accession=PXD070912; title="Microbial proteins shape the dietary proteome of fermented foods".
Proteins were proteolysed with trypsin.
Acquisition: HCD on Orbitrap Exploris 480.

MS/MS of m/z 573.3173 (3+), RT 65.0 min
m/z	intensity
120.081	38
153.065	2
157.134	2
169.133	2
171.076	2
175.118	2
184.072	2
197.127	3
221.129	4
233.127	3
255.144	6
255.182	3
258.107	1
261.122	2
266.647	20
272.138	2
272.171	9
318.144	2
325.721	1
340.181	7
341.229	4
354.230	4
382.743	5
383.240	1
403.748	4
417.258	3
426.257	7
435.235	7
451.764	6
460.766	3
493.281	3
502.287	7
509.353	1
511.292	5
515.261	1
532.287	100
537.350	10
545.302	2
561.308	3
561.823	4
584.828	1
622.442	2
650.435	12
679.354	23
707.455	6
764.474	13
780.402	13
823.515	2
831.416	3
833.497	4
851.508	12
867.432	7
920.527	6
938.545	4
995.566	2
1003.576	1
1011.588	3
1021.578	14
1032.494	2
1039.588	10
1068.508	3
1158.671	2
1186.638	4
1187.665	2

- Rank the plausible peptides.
  LARPVLGGSSTFPYPR
Match probability: 99%

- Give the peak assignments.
  532.287 -> y4, 120.081 -> immonium F, 679.354 -> y5, 266.647 -> y4++, 1021.578 -> b11-H2O, 764.474 -> b8, 780.402 -> y6, 650.435 -> b6, 851.508 -> b9, 537.350 -> b5, 1039.588 -> b11, 272.171 -> y2, 867.432 -> y7, 340.181 -> y5++, 435.235 -> y3, 426.257 -> b9++, 707.455 -> b7, 255.144 -> y2-NH3, 920.527 -> b10-H2O, 382.743 -> b8++, 511.292 -> b11-H2O++, 938.545 -> b10, 354.230 -> b7++, 341.229 -> b3, 833.497 -> b9-H2O, 460.766 -> b10-H2O++, 1068.508 -> y10, 1011.588 -> a11, 233.127 -> int. PY-CO, 197.127 -> int. PV, 261.122 -> int. PY, 175.118 -> y1, 823.515 -> a9, 622.442 -> a6, 169.133 -> int. PV-CO, 157.134 -> a2, 584.828 -> b12-H2O++, 325.721 -> b6++, 515.261 -> y4-NH3, 509.353 -> a5

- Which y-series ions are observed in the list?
  y1, y2, y3, y4, y5, y6, y7 and y10.

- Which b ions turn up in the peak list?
  b3, b5, b6, b7, b8, b9, b10 and b11.

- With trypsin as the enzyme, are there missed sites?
  Missed sites: 0.